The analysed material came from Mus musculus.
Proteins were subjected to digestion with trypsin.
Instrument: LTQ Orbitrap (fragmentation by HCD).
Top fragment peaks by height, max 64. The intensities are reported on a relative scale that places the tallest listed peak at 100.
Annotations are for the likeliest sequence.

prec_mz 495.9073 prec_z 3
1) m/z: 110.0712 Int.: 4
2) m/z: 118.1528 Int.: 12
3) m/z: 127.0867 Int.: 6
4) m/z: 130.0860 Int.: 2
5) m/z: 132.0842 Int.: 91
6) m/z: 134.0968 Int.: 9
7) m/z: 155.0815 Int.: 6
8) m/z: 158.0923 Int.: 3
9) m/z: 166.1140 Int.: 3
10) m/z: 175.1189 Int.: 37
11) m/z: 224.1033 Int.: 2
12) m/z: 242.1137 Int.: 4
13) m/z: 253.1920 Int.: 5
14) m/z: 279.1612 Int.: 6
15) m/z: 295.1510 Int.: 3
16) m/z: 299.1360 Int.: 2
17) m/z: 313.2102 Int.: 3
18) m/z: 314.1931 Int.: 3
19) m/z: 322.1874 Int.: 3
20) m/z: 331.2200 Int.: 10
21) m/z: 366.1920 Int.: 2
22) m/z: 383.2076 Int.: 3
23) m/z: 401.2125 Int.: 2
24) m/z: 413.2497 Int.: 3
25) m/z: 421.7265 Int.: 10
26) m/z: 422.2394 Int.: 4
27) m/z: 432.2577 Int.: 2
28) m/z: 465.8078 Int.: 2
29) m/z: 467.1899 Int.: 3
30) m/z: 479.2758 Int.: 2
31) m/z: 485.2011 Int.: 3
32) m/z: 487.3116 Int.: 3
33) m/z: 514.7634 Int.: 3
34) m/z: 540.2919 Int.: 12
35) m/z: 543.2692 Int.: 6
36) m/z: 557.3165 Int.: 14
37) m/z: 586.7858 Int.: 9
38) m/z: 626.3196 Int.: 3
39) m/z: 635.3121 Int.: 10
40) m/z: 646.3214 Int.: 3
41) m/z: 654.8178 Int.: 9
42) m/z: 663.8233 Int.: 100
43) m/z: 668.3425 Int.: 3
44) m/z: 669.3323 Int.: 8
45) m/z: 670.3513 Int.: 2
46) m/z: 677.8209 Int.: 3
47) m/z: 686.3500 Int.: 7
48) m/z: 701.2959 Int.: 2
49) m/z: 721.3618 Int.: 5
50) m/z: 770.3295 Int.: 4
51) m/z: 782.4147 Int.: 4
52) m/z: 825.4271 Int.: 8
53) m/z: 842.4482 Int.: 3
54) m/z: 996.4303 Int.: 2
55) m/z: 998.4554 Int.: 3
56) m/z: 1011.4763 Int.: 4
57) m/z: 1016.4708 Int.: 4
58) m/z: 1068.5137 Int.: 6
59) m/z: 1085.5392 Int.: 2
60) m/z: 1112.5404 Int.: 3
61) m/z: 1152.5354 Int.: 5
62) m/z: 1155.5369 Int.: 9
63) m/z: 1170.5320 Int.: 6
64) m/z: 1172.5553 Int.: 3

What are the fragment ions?
y1 (175.12) | y2 (331.22) | y2²⁺ (166.11) | y4 (557.32) | y4²⁺ (279.16) | y5 (686.35) | y7 (842.45) | y7²⁺ (421.73) | y9²⁺ (514.76) | y10 (1085.54) | y10²⁺ (543.27) | y11 (1172.56) | y11²⁺ (586.79) | y12²⁺ (635.31) | y13²⁺ (663.82) | b8 (701.30) | y1-NH3 (158.09) | y2-H2O (313.21) | y2-NH3 (314.19) | y4-NH3 (540.29) | y5-H2O (668.34) | y5-NH3 (669.33) | y7-NH3 (825.43) | y9-NH3 (1011.48) | y10-NH3 (1068.51) | y11-NH3 (1155.54) | y13-H2O²⁺ (654.82) | a1 (132.08) | internal GP-CO (127.09) | internal GP (155.08) | internal GPS-H2O (224.10) | internal GPS (242.11) | internal GPSG (299.14) | internal PSGGEG (485.20)

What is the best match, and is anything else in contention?
1. (me2)-MGPSGGEGVEPERR (0.90)

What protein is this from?
LIM and SH3 domain protein 1 (Lasp1, Q61792), residues 131 to 144.